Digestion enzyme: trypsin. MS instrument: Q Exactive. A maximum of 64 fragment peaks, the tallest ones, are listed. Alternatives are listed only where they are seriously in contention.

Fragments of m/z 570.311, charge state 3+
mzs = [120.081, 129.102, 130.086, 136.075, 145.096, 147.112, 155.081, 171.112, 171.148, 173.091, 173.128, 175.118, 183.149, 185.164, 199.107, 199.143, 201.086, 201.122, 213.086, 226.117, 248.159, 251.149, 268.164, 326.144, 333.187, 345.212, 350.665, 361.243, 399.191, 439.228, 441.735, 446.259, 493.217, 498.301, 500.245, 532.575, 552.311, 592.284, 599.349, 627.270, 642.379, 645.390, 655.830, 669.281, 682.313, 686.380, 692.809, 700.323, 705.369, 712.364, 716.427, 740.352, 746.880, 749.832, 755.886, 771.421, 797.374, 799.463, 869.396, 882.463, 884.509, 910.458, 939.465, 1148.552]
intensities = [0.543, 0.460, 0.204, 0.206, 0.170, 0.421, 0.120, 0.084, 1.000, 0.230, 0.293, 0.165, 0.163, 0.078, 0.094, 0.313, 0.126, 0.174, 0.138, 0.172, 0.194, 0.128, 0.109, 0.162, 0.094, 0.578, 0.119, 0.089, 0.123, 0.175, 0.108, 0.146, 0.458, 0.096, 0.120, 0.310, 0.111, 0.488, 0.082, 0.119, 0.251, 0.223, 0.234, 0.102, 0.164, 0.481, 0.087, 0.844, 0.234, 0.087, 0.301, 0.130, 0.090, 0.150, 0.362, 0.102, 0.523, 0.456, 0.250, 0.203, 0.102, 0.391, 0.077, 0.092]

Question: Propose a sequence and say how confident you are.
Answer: VVSISSDHLEPVTPTK
Est. probability: 99%

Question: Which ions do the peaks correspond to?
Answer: y1-H2O at 129.102, y1-NH3 at 130.086, y1 at 147.112, a2 at 171.148, b2 at 199.143, y2 at 248.159, b3-H2O at 268.164, y3 at 345.212, y4 at 446.259, y6 at 642.379, y12(2+) at 655.830, y14-H2O(2+) at 746.880, y14(2+) at 755.886, y7 at 771.421, y8 at 884.509
Probably mixed in: AELRDDPIISTHLTK/3 at m/z 570.31, with b2 at 201.086, y3 at 361.243, y4 at 498.301, y5 at 599.349, y6 at 686.380, b6 at 700.323, b7 at 797.374, y7 at 799.463, b8 at 910.458